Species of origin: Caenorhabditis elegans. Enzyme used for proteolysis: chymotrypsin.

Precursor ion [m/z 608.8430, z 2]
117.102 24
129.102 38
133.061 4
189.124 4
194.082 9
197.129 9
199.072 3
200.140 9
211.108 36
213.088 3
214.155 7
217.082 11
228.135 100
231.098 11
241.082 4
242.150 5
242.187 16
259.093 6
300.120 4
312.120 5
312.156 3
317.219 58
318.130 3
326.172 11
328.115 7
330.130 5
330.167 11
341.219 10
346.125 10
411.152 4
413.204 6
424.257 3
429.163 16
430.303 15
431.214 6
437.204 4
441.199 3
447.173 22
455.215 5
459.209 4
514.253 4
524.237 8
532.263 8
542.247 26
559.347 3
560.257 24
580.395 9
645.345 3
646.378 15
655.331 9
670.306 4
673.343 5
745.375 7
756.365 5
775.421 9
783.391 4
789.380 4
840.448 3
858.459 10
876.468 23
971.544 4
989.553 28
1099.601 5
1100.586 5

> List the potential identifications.
VQLTESEIKGL
Confidence: 99%

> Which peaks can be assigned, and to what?
189.124 y2; 199.072 internal ES-H2O; 200.140 a2; 211.108 b2-NH3; 213.088 internal TE-H2O; 214.155 internal QL-CO; 217.082 internal ES; 228.135 b2; 231.098 internal TE; 242.150 internal QL; 242.187 internal IK; 300.120 internal TES-H2O; 312.156 internal SEI-H2O; 317.219 y3; 318.130 internal TES; 328.115 internal ESE-H2O; 330.167 internal SEI; 341.219 b3; 346.125 internal ESE; 424.257 b4-H2O; 430.303 y4; 431.214 internal LTES; 447.173 internal TESE; 459.209 internal ESEI; 559.347 y5; 646.378 y6; 775.421 y7; 858.459 y8-H2O; 876.468 y8; 971.544 y9-H2O; 989.553 y9; 1099.601 y10-H2O; 1100.586 y10-NH3